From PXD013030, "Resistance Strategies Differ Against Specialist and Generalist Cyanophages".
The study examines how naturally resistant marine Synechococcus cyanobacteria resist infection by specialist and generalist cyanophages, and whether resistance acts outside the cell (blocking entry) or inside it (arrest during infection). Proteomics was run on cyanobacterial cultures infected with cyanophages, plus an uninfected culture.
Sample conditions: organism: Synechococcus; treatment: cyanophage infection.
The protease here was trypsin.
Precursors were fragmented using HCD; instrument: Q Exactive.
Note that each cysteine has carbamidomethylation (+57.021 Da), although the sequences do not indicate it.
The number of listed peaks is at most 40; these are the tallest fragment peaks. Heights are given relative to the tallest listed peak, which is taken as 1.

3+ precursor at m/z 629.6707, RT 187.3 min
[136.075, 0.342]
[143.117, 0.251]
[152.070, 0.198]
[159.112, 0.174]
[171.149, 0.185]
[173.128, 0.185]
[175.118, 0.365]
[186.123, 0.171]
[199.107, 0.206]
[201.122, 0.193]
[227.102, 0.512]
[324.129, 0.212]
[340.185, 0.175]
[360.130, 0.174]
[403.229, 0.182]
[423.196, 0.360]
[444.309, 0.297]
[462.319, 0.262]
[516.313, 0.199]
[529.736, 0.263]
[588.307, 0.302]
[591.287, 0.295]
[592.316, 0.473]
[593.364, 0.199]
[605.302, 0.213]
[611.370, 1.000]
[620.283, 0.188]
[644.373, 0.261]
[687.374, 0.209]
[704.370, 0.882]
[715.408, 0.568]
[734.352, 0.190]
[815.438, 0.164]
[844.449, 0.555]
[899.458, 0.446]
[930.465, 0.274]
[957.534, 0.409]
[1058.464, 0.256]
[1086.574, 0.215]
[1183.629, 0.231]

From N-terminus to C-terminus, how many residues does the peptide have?
A total of 17 residues.

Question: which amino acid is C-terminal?
R, that is, arginine.

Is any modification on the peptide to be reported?
Nope.

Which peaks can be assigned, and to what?
175.118 [y1 +R], 403.229 [y3 +VE], 516.313 [y4 +I], 644.373 [y5 +Q], 715.408 [y6 +A], 844.449 [y7 +E], 957.534 [y8 +L], 1086.574 [y9 +E], 1183.629 [y10 +P], 592.316 [y10 2+], 324.129 [b3 +GHE], 423.196 [b4 +V], 591.287 [b6 +PA], 704.370 [b7 +L], 930.465 [b9 +PE], 199.107 [internal PE-CO], 227.102 [internal PE], 340.185 [internal LPE]

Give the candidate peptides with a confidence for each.
GHEVPALPELEAQIVER
Reliability: 99%

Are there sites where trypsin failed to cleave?
No site was missed.